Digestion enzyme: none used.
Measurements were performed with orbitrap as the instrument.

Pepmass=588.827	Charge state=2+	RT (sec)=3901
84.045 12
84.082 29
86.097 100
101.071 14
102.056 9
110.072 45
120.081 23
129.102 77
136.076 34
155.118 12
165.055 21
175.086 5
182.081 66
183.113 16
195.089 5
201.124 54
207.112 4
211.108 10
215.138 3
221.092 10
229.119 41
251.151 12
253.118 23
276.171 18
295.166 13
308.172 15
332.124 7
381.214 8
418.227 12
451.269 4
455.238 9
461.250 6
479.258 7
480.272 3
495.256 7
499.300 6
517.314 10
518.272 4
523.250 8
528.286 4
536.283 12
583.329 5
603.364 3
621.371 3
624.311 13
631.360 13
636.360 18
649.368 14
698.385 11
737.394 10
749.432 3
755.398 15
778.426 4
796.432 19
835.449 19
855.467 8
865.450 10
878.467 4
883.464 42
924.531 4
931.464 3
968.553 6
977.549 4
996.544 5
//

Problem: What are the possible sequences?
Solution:
* EVIHGIFKAY, probability 99%

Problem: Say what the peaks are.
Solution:
86.10 imm(L/I)
182.08 y1
201.12 a2
110.07 imm(H)
229.12 b2
136.08 imm(Y)
84.08 imm(K-NH3)
253.12 y2
120.08 imm(F)
796.43 b7
835.45 y7
276.17 internal FK
308.17 internal IHG
649.37 b6
631.36 b6-H2O
251.15 internal IH
536.28 b5
418.23 y7(2+)
84.05 imm(E-H2O)
698.39 y6
211.11 b2-H2O
102.06 a1
455.24 internal HGIF
381.21 y3
479.26 b4
461.25 b4-H2O
195.09 internal HG
518.27 b5-H2O
528.29 y4
977.55 b9-H2O
778.43 b7-H2O
451.27 a4
924.53 b8
621.37 a6

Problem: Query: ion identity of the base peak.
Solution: m/z 86.097, ion imm(L/I), the immonium ion of leucine or isoleucine.

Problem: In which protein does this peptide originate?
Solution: Transportin-3 (TNPO3, Q9Y5L0), residues 359 to 368.

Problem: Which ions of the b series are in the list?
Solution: b2, b4, b5, b6, b7 and b8.

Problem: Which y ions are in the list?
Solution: y1, y2, y3, y4, y6 and y7.